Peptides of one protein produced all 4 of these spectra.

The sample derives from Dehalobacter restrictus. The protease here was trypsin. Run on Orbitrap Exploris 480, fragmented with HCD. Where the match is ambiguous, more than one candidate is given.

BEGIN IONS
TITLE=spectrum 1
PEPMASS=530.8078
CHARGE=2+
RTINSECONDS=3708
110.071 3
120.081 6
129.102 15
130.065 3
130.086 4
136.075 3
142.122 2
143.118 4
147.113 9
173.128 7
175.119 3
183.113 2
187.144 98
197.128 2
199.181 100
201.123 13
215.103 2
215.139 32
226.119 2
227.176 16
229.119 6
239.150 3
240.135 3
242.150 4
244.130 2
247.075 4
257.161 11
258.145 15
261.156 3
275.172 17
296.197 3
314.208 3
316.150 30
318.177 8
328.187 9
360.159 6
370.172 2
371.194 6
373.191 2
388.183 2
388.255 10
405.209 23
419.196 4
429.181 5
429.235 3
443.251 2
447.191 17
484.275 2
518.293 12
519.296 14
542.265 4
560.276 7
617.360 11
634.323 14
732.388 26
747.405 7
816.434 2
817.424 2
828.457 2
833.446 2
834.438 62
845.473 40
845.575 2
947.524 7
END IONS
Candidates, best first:
1. LISLDMIQK [almost certain]
Peak assignments:
129.102  y1-H2O
130.086  y1-NH3
147.113  y1
199.181  a2
227.176  b2
257.161  y2-H2O
258.145  y2-NH3
275.172  y2
296.197  b3-H2O
314.208  b3
316.150  int. SLD
360.159  int. LDM
373.191  int. MIQ
388.255  y3
429.235  int. ISLD
447.191  int. SLDM
519.296  y4
634.323  y5
747.405  y6
816.434  y7-H2O
834.438  y7
947.524  y8
Probable co-eluting peptide: TLLDVISGNK, 2+, precursor 530.31. Ions: b2 215.139, y2 261.156, y3 318.177, y4 405.209, b4 443.251, y5 518.293, y6 617.360, y7 732.388, y8 845.473

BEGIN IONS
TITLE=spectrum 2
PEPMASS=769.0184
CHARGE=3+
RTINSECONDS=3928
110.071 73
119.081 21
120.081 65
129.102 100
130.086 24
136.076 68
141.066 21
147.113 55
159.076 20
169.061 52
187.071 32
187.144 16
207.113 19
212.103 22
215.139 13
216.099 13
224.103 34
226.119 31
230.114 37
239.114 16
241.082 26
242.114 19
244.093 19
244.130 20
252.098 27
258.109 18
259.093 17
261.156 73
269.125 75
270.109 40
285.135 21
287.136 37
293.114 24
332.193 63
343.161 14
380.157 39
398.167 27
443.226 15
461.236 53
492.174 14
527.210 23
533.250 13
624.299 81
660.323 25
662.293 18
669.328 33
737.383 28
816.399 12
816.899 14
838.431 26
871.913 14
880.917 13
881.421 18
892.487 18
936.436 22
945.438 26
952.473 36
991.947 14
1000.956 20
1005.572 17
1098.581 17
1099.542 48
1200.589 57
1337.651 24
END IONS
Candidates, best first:
1. EGTQEEFFHTFNTLYEANK [almost certain]
Peak assignments:
110.071  immonium H
120.081  immonium F
129.102  y1-H2O
130.086  y1-NH3
136.076  immonium Y
147.113  y1
159.076  a2
169.061  b2-H2O
187.071  b2
187.144  int. TL-CO
212.103  int. TQ-H2O
215.139  int. TL
216.099  int. NT
230.114  int. TQ
239.114  int. HT
241.082  int. EE-H2O
244.130  y2-NH3
258.109  int. QE
259.093  int. EE
261.156  y2
269.125  int. GTQ-H2O
270.109  b3-H2O
285.135  int. FH
287.136  int. GTQ
293.114  int. YE
332.193  y3
398.167  b4-H2O
443.226  y4-H2O
461.236  y4
527.210  b5-H2O
533.250  int. FFHT
624.299  y5
660.323  y11-H2O 2+
669.328  y11 2+
737.383  y6
816.399  y13 2+
816.899  y13 2+ 13C
838.431  y7
871.913  y14-H2O 2+
880.917  y14 2+
881.421  y14 2+ 13C
936.436  y15-H2O 2+
945.438  y15 2+
952.473  y8
1000.956  y16-NH3 2+
1099.542  y9
1200.589  y10
1337.651  y11

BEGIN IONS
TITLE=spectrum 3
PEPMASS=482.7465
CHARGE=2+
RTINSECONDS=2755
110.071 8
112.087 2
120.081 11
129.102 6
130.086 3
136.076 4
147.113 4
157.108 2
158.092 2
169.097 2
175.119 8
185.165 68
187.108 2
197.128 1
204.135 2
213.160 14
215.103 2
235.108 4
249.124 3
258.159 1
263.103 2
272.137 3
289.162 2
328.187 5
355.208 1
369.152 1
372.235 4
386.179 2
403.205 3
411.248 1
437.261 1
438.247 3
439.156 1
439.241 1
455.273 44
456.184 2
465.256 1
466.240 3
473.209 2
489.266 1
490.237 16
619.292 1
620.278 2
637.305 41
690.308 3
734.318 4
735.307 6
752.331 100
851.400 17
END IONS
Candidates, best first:
1. LVDFSNNR [almost certain]
Peak assignments:
112.087  immonium R-NH3
120.081  immonium F
157.108  y1-H2O
158.092  y1-NH3
175.119  y1
185.165  a2
187.108  int. VD-CO
213.160  b2
215.103  int. VD
235.108  int. FS
263.103  int. DF
272.137  y2-NH3
289.162  y2
328.187  b3
386.179  y3-NH3
403.205  y3
473.209  y4-NH3
490.237  y4
619.292  y5-H2O
620.278  y5-NH3
637.305  y5
734.318  y6-H2O
735.307  y6-NH3
752.331  y6
851.400  y7

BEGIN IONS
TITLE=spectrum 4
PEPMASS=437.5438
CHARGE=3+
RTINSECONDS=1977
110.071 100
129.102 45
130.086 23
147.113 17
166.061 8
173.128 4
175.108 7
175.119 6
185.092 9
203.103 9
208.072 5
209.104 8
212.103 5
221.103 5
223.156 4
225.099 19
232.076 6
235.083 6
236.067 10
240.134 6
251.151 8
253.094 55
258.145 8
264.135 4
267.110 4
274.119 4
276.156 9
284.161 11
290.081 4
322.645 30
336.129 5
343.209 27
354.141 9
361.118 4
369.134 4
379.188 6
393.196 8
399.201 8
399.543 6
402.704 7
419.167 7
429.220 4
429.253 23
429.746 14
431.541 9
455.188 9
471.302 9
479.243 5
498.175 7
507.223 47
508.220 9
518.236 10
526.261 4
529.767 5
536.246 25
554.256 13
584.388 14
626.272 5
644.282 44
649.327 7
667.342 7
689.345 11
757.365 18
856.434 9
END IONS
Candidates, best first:
1. DHTTVIHAC(+57.02)EK [almost certain]
Peak assignments:
110.071  immonium H
129.102  y1-H2O
130.086  y1-NH3
147.113  y1
175.108  int. TT-CO
185.092  int. TT-H2O
203.103  int. TT
209.104  int. HA
223.156  int. IH-CO
225.099  a2
232.076  int. AC(+57.02)
235.083  b2-H2O
251.151  int. IH
253.094  b2
258.145  y2-H2O
276.156  y2
290.081  int. C(+57.02)E
322.645  y5 2+
336.129  b3-H2O
354.141  b3
361.118  int. AC(+57.02)E
369.134  int. HAC(+57.02)
379.188  y6 2+
399.201  y10 3+
402.704  b7 2+
429.220  b8-H2O 2+
431.541  prec-H2O 3+
455.188  b4
479.243  y8 2+
498.175  int. HAC(+57.02)E
507.223  y4
518.236  b9 2+
526.261  a5
529.767  y9 2+
536.246  b5-H2O
554.256  b5
626.272  y5-H2O
644.282  y5
649.327  b6-H2O
667.342  b6
757.365  y6
856.434  y7

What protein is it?
Chromosomal replication initiator protein DnaA (dnaA, A0A857DE77).

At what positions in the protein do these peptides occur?
LVDFSNNR (37-44), EGTQEEFFHTFNTLYEANK (220-238), LISLDMIQK (350-358), DHTTVIHACEK (410-420).

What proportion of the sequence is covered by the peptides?
Coverage = 47/445 residues = 11%.